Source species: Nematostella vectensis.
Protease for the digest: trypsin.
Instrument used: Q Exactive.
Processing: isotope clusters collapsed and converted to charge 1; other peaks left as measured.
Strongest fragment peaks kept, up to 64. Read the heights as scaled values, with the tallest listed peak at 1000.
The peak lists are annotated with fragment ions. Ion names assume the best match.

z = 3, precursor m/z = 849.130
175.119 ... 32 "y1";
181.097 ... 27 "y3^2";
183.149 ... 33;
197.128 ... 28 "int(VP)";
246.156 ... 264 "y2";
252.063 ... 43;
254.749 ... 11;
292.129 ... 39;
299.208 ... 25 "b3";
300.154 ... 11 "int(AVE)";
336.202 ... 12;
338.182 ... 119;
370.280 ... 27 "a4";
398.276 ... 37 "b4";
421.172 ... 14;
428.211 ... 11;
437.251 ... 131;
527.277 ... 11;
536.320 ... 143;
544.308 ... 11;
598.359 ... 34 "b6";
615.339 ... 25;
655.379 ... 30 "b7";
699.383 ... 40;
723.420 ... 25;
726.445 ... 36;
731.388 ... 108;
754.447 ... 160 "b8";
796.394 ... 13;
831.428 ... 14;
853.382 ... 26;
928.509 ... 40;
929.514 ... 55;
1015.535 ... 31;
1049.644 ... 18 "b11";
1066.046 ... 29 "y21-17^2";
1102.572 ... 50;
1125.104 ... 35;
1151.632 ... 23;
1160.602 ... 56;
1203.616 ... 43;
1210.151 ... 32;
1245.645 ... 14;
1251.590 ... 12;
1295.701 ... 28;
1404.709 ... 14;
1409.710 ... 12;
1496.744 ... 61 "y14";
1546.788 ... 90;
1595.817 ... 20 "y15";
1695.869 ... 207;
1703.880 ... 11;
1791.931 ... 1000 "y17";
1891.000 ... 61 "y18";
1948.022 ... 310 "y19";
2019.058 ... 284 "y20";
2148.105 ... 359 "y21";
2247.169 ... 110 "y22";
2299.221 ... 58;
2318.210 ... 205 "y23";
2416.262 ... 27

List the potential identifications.
1. KVAVEAGVPVVPGTAEPIRNAEDAR 0.99